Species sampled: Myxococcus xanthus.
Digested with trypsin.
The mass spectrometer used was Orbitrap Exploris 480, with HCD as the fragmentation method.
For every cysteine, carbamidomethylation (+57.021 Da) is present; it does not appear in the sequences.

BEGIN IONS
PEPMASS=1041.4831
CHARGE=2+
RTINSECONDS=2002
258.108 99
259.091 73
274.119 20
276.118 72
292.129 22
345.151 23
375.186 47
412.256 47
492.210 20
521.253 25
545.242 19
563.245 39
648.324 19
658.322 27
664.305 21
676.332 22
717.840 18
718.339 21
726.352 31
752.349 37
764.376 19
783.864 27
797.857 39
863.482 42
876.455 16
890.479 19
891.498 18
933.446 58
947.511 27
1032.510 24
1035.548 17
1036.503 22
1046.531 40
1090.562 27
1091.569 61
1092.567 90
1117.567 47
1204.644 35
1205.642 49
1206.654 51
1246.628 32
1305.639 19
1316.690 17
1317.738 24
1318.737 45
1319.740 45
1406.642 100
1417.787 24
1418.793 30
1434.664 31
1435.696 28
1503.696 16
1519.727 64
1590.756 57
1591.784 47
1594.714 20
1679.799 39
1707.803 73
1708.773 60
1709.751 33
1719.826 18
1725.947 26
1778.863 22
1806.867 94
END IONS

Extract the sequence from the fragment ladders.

Precursor neutral mass is 2080.952 Da (m/z 1041.4831, charge state 2+).

y series read C-terminus first; origin at water plus a proton (19.018):
y2 276.118: +257.100 = a mass that would fit A + W, or C(+57.02) + P, or E + Q
y3 375.186: +99.068 = V
y ion 933.446: +558.260 = a gap, left open
y ion 1046.531: +113.085 = L/I
y ion 1117.567: +71.036 = A
y ion 1246.628: +129.061 = E
y ion 1406.642: +160.014 = C(+57.02)
y ion 1519.727: +113.085 = L/I
y ion 1590.756: +71.029 = A
Between the last y ion and the whole peptide (MH+): 491.20 = a gap, left open

b ions, from the N-terminus, starting at a proton (1.007):
b ion 292.129: +291.122 = a mass that would fit Q + Y
b ion 492.210: +200.081 = a mass that would fit A + E
b ion 563.245: +71.035 = A
b ion 676.332: +113.087 = L/I
b ion 1305.639: +629.307 = a gap, left open
b ion 1434.664: +129.025 = E
b ion 1594.714: +160.050 = C(+57.02)
b ion 1707.803: +113.089 = L/I
b ion 1806.867: +99.064 = V
Last b -> MH+ - H2O (whole peptide): 257.08 = a mass that would fit C(+57.02) + P, or E + Q

Across the two ladders, b 1305.639 to the complement of y 933.446: 156.12 = R

The steps fix {291.122}{200.081}ALCEALRECLV{257.100}, where a mass stands for residues that they leave open. Any L could be I.

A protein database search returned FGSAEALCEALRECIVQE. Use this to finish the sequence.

291.122 = FGS (calculated 291.122)
200.081 = AE (calculated 200.080)
257.100 = QE (calculated 257.101)
Whole peptide: calculated 2080.956 Da, measured 2080.952.

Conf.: 99%
Ion assignments: y2-18 at 258.108 | y2-17 at 259.091 | b3-18 at 274.119 | y2 at 276.118 | b3 at 292.129 | b4-18 at 345.151 | y3 at 375.186 | b5 at 492.210 | b6-18 at 545.242 | b6 at 563.245 | b7-18 at 658.322 | b7 at 676.332 | b13^2 at 717.840 | b13^2 M+1 at 718.339 | b14^2 at 797.857 | y7 at 933.446 | y8 at 1046.531 | y9 at 1117.567 | y10 at 1246.628 | b12 at 1305.639 | y11 at 1406.642 | b13 at 1434.664 | y12 at 1519.727 | y13 at 1590.756 | b14 at 1594.714 | a15 at 1679.799 | b15 at 1707.803 | y14 at 1719.826 | a16 at 1778.863 | b16 at 1806.867